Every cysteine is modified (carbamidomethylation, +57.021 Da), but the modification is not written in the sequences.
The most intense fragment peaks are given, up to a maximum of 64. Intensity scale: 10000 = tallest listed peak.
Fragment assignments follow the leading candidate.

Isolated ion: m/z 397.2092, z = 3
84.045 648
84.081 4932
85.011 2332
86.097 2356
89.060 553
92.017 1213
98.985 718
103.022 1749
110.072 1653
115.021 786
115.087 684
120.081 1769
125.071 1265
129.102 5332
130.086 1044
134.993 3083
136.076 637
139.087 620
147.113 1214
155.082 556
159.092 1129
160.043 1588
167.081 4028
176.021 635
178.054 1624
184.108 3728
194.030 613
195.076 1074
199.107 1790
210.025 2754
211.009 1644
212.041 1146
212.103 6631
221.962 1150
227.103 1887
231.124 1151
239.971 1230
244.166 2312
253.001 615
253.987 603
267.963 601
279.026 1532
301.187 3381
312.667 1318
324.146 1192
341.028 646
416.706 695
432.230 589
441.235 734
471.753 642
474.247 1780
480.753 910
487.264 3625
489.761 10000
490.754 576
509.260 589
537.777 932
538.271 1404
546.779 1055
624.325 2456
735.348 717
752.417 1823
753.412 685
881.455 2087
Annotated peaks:
mz,ion
84.045,immonium E-H2O
84.081,immonium K-NH3
110.072,immonium H
129.102,y(1)-H2O
130.086,y(1)-NH3
147.113,y(1)
155.082,internal-GP
159.092,immonium W
184.108,a(2)
195.076,b(2)-NH3
199.107,internal-PE-CO
212.103,b(2)
227.103,internal-PE
244.166,y(2)
301.187,y(3)
312.667,y(5)²⁺
324.146,internal-HW
432.230,y(7)-H2O²⁺
441.235,y(7)²⁺
480.753,y(8)-H2O²⁺
487.264,y(4)
489.761,y(8)²⁺
509.260,internal-KHWG
537.777,y(9)-H2O²⁺
538.271,y(9)-NH3²⁺
546.779,y(9)²⁺
624.325,y(5)
752.417,y(6)
881.455,y(7)
Call: PNPEKHWGPK
Chance of being right: 99%
Lower-ranked matches: none close
Modified residues: none; Formula: C55H80N16O14; Monoisotopic mass: 1188.6040 Da; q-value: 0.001; Precursor neutral mass: 1188.606 Da; Specificity: one end was not made by the enzyme; Order not fixed by the main ion series: none

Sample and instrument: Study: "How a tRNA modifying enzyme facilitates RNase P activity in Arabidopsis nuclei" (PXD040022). Source species: Nicotiana benthamiana. Cleaved with trypsin. Mass spectrometer used: Q Exactive.